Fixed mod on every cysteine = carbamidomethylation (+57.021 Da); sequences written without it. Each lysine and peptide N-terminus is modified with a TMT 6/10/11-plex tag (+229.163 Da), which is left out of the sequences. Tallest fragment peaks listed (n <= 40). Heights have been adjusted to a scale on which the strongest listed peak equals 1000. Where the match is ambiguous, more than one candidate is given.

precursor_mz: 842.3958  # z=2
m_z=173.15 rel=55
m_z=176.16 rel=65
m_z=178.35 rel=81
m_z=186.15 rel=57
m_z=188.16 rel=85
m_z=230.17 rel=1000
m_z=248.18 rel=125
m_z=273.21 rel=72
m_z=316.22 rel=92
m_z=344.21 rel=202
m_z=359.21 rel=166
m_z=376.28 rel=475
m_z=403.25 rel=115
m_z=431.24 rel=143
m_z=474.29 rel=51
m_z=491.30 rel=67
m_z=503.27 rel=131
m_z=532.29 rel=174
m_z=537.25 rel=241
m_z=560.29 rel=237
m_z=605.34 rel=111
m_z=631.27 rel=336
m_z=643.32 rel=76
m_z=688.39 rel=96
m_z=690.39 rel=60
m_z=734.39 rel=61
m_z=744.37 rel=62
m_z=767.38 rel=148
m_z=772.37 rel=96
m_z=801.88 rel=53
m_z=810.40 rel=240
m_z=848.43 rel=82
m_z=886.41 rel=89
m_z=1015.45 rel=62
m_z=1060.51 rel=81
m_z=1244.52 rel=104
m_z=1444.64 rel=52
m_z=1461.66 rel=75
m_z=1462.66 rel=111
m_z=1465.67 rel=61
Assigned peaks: 376.28 -> y1, 491.30 -> y2, 605.34 -> y3, 734.39 -> y4, 848.43 -> y5, 344.21 -> b1, 431.24 -> b2, 560.29 -> b3, 1060.51 -> y7-CH4SO, 643.32 -> b4-CH4SO, 772.37 -> b5-CH4SO, 886.41 -> b6-CH4SO, 1015.45 -> b7-CH4SO, 1244.52 -> b9-CH4SO, 316.22 -> a1, 403.25 -> a2, 532.29 -> a3, 810.40 -> precursor-CH4SO++, 230.17 -> tag ion
Peptide: NSEM(ox)ENENDK - 99%
Modifications: oxidation on M4; Molecular formula: C61[13C]8H112N16[15N]2O28S; Calculated monoisotopic mass: 1682.7823 Da; Intensity explained: 62%; Protein match: DCC-interacting protein 13-beta (APPL2, Q8NEU8); Position in protein: 419-428; Neutral mass: 1682.777 Da; Order not shown by the fragments: M4-E5

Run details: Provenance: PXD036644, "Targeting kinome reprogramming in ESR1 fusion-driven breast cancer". The study's record names Homo sapiens and Mus musculus. The sample: material: patient-derived xenograft tumor; clinical group: ER-positive breast cancer; fraction: 04. Enzymatic digestion was performed using trypsin. For these measurements the instrument was LTQ Orbitrap and fragmentation was done by HCD.